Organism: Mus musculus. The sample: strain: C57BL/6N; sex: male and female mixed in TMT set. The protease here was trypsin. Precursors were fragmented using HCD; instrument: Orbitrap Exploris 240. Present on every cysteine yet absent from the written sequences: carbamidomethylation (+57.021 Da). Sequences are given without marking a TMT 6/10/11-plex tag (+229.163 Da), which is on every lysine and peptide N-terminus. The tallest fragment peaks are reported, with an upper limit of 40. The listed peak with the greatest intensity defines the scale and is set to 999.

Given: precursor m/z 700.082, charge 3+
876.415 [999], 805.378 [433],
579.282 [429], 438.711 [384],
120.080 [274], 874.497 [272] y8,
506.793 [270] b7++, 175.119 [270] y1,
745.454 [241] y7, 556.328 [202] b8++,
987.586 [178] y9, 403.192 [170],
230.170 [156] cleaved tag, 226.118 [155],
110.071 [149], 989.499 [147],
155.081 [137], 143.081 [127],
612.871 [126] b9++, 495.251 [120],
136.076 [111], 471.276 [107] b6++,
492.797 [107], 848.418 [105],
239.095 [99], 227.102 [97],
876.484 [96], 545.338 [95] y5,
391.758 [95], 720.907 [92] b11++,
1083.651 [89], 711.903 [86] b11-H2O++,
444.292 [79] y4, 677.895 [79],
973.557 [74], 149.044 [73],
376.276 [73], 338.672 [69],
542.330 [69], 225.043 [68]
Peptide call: ERPVVMAVLESLTGVLR
Confidence: 0.99
Modifications: only the fixed ones
Elemental formula: C90[13C]4H165N24[15N]O26S
Calculated monoisotopic mass: 2097.2183 Da
Share of listed intensity explained: 31%
Bond coverage: 9 of 16
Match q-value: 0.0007
Protein's organism: Mus musculus
Order taken from the database: E1-M6, G14-L16